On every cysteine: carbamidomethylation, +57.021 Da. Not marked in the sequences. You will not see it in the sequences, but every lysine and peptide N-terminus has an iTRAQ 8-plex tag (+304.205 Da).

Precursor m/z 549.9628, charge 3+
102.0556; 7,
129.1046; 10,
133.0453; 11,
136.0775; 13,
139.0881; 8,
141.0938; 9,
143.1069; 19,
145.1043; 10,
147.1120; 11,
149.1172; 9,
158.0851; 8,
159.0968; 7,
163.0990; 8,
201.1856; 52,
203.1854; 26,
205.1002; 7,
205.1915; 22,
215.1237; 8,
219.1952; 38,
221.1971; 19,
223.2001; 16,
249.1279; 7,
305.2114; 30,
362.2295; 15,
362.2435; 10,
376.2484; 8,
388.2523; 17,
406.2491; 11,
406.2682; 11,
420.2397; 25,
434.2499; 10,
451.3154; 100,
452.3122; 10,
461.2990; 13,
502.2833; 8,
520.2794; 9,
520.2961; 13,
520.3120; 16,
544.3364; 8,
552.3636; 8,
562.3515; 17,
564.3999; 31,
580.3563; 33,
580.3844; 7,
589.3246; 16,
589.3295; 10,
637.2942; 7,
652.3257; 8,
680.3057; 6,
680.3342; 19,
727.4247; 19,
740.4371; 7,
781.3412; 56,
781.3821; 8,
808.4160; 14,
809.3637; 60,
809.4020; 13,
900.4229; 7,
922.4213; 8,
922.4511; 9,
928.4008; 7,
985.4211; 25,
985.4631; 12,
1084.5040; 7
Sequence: DCGSGFGVIK (0.90)
PTMs: only the fixed ones
Formula: C58[13C]14H118N18[15N]2O21S
Error: -14.9 ppm
Intensity explained: 27%
Bond coverage: 7 of 9
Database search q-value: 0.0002
Source protein: NPC intracellular cholesterol transporter 2 (NPC2, M3X1L5)
Stretches of unproven order: C2-G3, S4-G5
Identified fragments: y1 +K (451.32), y2 +I (564.40), b1 +D (420.24), b3 +CG (637.29), b5 +SG (781.34), b6 +F (928.40), b7 +G (985.42), b8 +V (1084.50), whole tag (305.21)

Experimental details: The sample was prepared from Felis catus. Experimental condition: time: 7 days post-infection. Protease for the digest: trypsin. MS/MS acquired on TripleTOF 5600.